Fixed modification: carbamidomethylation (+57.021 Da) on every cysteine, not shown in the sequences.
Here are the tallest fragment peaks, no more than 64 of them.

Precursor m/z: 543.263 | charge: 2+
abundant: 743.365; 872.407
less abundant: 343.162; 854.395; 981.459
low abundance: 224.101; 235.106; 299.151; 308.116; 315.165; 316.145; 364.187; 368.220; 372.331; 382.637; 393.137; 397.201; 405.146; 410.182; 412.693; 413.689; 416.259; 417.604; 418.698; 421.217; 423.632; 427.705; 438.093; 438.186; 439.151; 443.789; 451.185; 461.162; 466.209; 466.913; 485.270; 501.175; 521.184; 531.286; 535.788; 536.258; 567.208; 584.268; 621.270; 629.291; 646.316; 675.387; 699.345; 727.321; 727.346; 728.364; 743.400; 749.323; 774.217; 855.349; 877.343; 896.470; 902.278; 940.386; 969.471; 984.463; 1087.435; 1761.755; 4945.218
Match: NVEPDDLQR
P(correct): 0.99
Modifications: none
Molecular formula: C44H72N14O18
Calculated monoisotopic mass: 1084.5149 Da
Explained intensity: 51%
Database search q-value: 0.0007
Species: Caulobacter vibrioides
Neutral mass: 1084.511 Da
Assigned peaks: a3 = 315.165 | b3 = 343.162 | y3 = 416.259 | y7-H2O²⁺ = 427.705 | y4 = 531.286 | y5-NH3 = 629.291 | y5 = 646.316 | y6 = 743.365 | y7-H2O = 854.395 | y7 = 872.407

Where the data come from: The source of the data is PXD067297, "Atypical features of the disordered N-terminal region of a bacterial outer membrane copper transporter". The sample material stems from Caulobacter vibrioides NA1000. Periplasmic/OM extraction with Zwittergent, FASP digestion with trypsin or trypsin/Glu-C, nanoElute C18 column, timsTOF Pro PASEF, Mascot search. Experimental condition: strain: NA1000; medium: PYE. Digest: trypsin. Measured on timsTOF Pro.